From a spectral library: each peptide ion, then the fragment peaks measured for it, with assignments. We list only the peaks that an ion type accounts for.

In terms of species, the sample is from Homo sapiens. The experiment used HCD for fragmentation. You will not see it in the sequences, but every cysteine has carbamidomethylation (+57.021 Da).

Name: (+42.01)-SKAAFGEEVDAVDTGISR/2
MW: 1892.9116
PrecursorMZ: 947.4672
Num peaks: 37
120.082 5 immonium F
175.120 7 y1
240.136 46 b2-H2O
258.148 21 b2
262.152 6 y2
290.151 4 int. AAF
311.174 16 b3-H2O
316.118 4 int. GEE
329.185 45 b3
334.141 3 int. FGE
382.211 16 b4-H2O
400.223 23 b4
418.247 5 int. KAAF
432.258 6 y4
519.294 4 a5
529.280 16 b5-H2O
533.308 94 y5
547.289 16 b5
586.302 4 b6-H2O
648.336 40 y6
733.355 6 b7
747.396 5 y7
818.444 49 y8
862.404 13 b8
882.949 14 y17 2+
933.471 60 y9
938.464 91 prec-H2O 2+
1032.549 34 y10
1076.486 11 b10
1147.523 5 b11
1161.584 46 y11
1290.627 22 y12
1347.647 100 y13
1361.636 14 b13
1494.715 44 y14
1565.762 26 y15
1636.789 16 y16
P(correct): 0.99